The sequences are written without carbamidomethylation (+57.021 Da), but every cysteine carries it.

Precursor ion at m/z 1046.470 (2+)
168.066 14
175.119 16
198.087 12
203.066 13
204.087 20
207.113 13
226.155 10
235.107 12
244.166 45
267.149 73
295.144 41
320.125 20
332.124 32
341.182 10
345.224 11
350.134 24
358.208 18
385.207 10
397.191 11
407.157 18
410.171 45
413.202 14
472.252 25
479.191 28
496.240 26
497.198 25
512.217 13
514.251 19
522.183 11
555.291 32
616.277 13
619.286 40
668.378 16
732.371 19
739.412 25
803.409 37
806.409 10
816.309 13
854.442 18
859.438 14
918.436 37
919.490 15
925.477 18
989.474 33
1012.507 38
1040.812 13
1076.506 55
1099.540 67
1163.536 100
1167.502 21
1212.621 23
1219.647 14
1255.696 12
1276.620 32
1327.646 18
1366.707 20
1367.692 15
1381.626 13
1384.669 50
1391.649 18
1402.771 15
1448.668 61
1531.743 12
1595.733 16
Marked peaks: int. DS = 203.07 | int. SF-CO = 207.11 | y2-H2O = 226.16 | int. SF = 235.11 | y2 = 244.17 | a2 = 267.15 | b2 = 295.14 | int. FGD = 320.13 | int. FDS-H2O = 332.12 | y3-NH3 = 341.18 | int. FDS = 350.13 | y3 = 358.21 | int. DSFG = 407.16 | b3 = 410.17 | y4 = 472.25 | b4-H2O = 479.19 | y5-CH4SO = 555.29 | y5 = 619.29 | y6 = 732.37 | y7-CH4SO = 739.41 | y7 = 803.41 | y8-CH4SO = 854.44 | y8 = 918.44 | y9-CH4SO = 925.48 | y9 = 989.47 | y10-CH4SO = 1012.51 | y10 = 1076.51 | y11-CH4SO = 1099.54 | y11 = 1163.54 | y12-CH4SO = 1212.62 | y12 = 1276.62 | y13-CH4SO = 1327.65 | y14-CH4SO = 1384.67 | y13 = 1391.65 | y14 = 1448.67 | y15-CH4SO = 1531.74 | y15 = 1595.73
Putative peptide: FFDSFGDLSSADAIM[Oxidation]NNPK (firm)
Mods: oxidation on M15
Theoretical neutral mass: 2090.9255 Da
Matched intensity: 74%
Bonds covered: 16 of 18
Precursor neutral mass: 2090.925 Da
Order taken from the database: P18-K19

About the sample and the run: The sample was taken from Ursus arctos arctos. Protease: trypsin. Instrument used: Q Exactive HF. Fragmentation used: HCD.